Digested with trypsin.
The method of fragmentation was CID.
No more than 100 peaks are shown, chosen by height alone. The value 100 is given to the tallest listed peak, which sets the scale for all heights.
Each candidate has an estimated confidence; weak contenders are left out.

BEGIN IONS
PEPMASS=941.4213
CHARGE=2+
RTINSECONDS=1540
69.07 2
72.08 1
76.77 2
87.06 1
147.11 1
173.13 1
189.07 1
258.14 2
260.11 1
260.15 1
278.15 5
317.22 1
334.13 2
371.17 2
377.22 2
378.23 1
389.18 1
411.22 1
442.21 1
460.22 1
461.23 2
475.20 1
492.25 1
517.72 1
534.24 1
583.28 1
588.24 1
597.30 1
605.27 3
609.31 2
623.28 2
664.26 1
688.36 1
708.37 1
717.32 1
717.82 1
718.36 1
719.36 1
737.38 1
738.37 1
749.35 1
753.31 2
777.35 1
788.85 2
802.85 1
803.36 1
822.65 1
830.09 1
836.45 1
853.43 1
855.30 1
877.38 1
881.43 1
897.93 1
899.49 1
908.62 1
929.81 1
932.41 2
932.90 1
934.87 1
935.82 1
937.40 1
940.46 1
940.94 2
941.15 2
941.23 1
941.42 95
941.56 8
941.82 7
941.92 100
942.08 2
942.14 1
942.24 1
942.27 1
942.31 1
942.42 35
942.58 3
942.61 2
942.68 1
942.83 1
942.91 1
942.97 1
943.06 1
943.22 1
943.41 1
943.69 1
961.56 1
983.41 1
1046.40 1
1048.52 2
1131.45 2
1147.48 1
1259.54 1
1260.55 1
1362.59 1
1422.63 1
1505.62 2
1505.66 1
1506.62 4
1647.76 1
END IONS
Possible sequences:
* SIGMAYIYPC(cam)PVDVMK plus a potassium ion in place of a proton (+37.956 Da), site not determined (prob. 90%)
Observed mass: 1880.828 Da
Fragment matches: imm. V at 72.08, y1 at 147.11, a2 at 173.13, b3 at 258.14, internal-GMA at 260.11, y2 at 278.15, b4-H2O at 371.17, y3 at 377.22, y3 M+1 at 378.23, b4 at 389.18, b5-H2O at 442.21, b5 at 460.22, internal-IYPC(cam) at 534.24, b6-H2O at 605.27, b6 at 623.28, b7-H2O at 718.36, b7-H2O M+1 at 719.36, b8-H2O at 881.43, parent-H2O++ at 932.41, parent++ at 941.42, parent++ M+1 at 941.92, y8 at 983.41, y11 at 1422.63, b13 at 1505.62